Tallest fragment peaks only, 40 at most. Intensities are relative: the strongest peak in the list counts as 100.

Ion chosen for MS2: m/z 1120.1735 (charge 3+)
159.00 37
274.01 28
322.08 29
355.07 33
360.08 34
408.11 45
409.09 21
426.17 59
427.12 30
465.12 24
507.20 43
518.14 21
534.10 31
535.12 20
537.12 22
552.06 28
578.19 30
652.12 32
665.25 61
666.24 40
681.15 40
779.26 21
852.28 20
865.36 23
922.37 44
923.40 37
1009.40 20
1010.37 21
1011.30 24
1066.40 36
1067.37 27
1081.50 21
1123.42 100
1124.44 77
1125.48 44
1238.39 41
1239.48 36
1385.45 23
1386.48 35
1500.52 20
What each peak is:
* 159.00 = imm(W)
* 355.07 = b3-H2O
* 360.08 = y3
* 507.20 = y4
* 518.14 = b4-H2O
* 578.19 = y5
* 665.25 = y6
* 865.36 = y8
* 922.37 = y9
* 1009.40 = y10
* 1010.37 = y19-NH3^2 or y19-H2O^2
* 1066.40 = y11
* 1067.37 = y11+i
* 1123.42 = y12
* 1124.44 = y12+i
* 1238.39 = y13
* 1239.48 = y13+i
* 1385.45 = y14
* 1500.52 = y15 or b27^2
Peptide: VSWYDFVPTLNPYM[+15.9949]EDFDGGSGSLSAFGQR - good
Mods: oxidation on M14
Elemental formula: C152H212N36O49S
Calculated monoisotopic mass: 3357.4925 Da
Error: +1.8 ppm
Matched intensity: 53%
Cleavages seen: 11 of 29
Source protein: Carbohydrate-selective porin OprB (Tery_1234, Q116J0)
Location: 342-371
Taxon: Trichodesmium erythraeum
Neutral mass: 3357.499 Da
Residues whose order the peaks leave open: V1-D16, S23-L24, G28-R30

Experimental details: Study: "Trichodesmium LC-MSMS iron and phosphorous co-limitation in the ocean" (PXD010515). The material is from Trichodesmium erythraeum IMS101. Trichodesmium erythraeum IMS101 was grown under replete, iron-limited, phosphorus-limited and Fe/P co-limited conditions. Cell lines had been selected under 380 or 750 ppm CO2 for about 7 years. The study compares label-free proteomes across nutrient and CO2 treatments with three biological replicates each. The sample: strain: IMS101. Proteolysis: trypsin. Data were collected on Orbitrap Fusion. Fragment m/z values are accurate only to about 0.5.